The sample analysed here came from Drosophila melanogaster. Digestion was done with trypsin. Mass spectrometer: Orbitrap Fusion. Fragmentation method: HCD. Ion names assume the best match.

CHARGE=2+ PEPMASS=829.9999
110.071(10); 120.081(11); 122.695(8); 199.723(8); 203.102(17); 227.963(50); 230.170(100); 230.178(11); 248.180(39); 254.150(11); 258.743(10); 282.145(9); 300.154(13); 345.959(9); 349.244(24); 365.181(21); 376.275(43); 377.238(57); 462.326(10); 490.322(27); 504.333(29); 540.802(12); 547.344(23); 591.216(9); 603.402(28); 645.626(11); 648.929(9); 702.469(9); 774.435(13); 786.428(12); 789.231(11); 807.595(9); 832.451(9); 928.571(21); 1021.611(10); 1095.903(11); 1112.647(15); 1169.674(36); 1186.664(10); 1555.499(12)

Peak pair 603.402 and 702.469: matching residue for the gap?
Between the peaks lies a gap of 99.067, matching valine (V), for which the residue mass is 99.068.

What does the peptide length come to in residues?
Number of residues: 11.

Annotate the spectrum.
F immonium at 120.081, cleaved tag at 230.170, PSP internal at 282.145, a1 at 349.244, y1 at 376.275, b1 at 377.238, a2 at 462.326, b2 at 490.322, y2 at 504.333, b3 at 547.344, y3 at 603.402, y4 at 702.469, y6 at 928.571, y8 at 1112.647, y9 at 1169.674

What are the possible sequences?
[+229.1629]-FIGPSPEVVQK[+229.1629] (prob. 0.99)

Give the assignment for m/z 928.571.
It is y6 at m/z 928.571: the last 6 residues (PEVVQK), charge 1+.